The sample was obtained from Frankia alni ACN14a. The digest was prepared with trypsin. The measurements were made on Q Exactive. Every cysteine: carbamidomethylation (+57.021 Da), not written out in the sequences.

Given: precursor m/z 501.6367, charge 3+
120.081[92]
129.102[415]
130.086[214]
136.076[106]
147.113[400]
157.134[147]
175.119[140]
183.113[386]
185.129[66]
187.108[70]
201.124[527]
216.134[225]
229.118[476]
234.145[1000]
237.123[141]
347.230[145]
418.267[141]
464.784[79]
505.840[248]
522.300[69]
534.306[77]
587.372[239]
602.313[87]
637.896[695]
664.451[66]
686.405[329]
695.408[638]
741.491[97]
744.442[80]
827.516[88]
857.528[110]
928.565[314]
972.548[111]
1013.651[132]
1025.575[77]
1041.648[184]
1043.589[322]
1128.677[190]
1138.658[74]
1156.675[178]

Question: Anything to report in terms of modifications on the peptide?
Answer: No, none to report.

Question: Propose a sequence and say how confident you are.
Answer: LDTYIRPLIAISK, probability 0.99

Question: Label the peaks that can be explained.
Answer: 129.102 [y1-H2O], 130.086 [y1-NH3], 136.076 [imm. Y], 147.113 [y1], 157.134 [internal IA-CO], 185.129 [internal IA], 201.124 [a2], 216.134 [y2-H2O], 229.118 [b2], 234.145 [y2], 347.230 [y3], 418.267 [y4], 505.840 [y9++], 534.306 [internal TYIR], 587.372 [y10++], 637.896 [y11++], 686.405 [y12-H2O++], 695.408 [y12++], 741.491 [y7], 972.548 [b8], 1128.677 [a10], 1138.658 [b10-H2O], 1156.675 [b10]

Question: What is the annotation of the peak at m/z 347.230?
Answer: The signal at m/z 347.230 corresponds to y3, namely the last 3 residues (ISK), charge 1+.